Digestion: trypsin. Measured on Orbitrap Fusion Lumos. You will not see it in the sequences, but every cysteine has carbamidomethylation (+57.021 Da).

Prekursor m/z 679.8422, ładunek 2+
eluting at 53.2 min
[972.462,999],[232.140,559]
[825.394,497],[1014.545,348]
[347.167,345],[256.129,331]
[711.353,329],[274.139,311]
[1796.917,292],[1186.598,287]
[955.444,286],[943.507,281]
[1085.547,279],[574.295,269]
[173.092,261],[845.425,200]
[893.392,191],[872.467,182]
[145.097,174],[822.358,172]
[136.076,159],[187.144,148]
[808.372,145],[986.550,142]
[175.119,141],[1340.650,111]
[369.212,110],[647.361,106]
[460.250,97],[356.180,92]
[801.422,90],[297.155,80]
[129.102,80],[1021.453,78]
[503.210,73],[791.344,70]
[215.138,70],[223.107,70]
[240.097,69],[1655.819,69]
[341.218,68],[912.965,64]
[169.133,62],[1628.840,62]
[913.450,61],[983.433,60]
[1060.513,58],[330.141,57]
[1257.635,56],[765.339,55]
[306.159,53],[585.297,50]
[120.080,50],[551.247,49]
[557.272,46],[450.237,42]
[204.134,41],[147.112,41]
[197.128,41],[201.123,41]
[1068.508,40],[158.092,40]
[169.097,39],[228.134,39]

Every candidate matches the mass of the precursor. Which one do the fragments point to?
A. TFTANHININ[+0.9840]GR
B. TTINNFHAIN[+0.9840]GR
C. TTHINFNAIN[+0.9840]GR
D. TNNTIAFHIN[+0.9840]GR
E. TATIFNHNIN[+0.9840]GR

TATIFNHNIN[+0.9840]GR, option E. How many b and y ions match? 6 for A, 5 for B, 5 for C, 6 for D and 14 for E.

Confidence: 99%
Interpreted peaks:
* 120.08 = imm(F)
* 145.10 = a2
* 158.09 = y1-NH3
* 173.09 = b2
* 175.12 = y1
* 187.14 = internal TI-CO
* 197.13 = internal TI-H2O
* 215.14 = internal TI
* 228.13 = internal NI
* 232.14 = y2
* 256.13 = b3-H2O
* 274.14 = b3
* 330.14 = y3-NH3
* 347.17 = y3
* 356.18 = y6++
* 369.21 = b4-H2O
* 460.25 = y4
* 557.27 = y5-NH3
* 574.30 = y5
* 711.35 = y6
* 808.37 = y7-NH3
* 825.39 = y7
* 955.44 = y8-NH3
* 972.46 = y8
* 1085.55 = y9
* 1186.60 = y10
* 1257.64 = y11